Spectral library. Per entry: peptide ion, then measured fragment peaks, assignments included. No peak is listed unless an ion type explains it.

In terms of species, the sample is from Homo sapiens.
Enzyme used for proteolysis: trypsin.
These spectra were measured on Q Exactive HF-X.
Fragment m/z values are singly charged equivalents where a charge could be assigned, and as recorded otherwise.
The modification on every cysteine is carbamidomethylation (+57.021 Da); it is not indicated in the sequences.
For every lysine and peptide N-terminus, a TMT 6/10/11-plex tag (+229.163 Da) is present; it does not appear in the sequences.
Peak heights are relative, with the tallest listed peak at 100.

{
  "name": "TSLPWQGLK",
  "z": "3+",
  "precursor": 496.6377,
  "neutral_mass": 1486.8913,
  "mz_array": [101.071, 159.092, 230.170, 256.144, 284.139, 331.218, 376.275, 390.254, 400.239, 412.197, 418.250, 489.359, 503.339, 513.324, 531.334, 546.381, 628.386, 656.430, 657.413, 674.440, 786.471, 814.466],
  "intensity_array": [8, 8, 28, 10, 15, 4, 37, 4, 5, 3, 38, 12, 24, 9, 100, 61, 5, 10, 15, 12, 10, 9],
  "annotation": ["imm(Q)", "imm(W)", "cleaved tag", "internal PW-CO", "internal PW", "b(1)", "y(1)", "a(2)", "b(2)-H2O", "internal PWQ", "b(2)", "y(2)", "a(3)", "b(3)-H2O", "b(3)", "y(3)", "b(4)", "y(4)-H2O", "y(4)-NH3", "y(4)", "a(5)", "b(5)"]
}
Certainty: 0.99

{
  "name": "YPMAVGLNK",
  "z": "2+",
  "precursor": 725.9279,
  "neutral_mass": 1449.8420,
  "mz_array": [230.170, 300.137, 365.238, 376.275, 393.233, 399.206, 490.288, 490.319, 603.403, 621.327, 660.425, 692.364, 759.493, 791.433, 830.529, 1075.578],
  "intensity_array": [100, 12, 43, 15, 70, 3, 3, 20, 6, 7, 38, 16, 17, 4, 6, 3],
  "annotation": ["cleaved tag", "internal PMA", "a(1)", "y(1)", "b(1)", "internal PMAV", "b(2)", "y(2)", "y(3)", "b(3)", "y(4)", "b(4)", "y(5)", "b(5)", "y(6)", "b(8)"]
}
Certainty: 0.99

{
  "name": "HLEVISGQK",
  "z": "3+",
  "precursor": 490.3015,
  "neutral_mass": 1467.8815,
  "mz_array": [102.055, 110.071, 230.170, 367.229, 376.276, 480.313, 504.335, 561.356, 609.356, 648.389, 708.423],
  "intensity_array": [18, 52, 100, 19, 52, 12, 8, 11, 66, 20, 21],
  "annotation": ["imm(E)", "imm(H)", "cleaved tag", "b(1)", "y(1)", "b(2)", "y(2)", "y(3)", "b(3)", "y(4)", "b(4)"]
}
Certainty: 0.99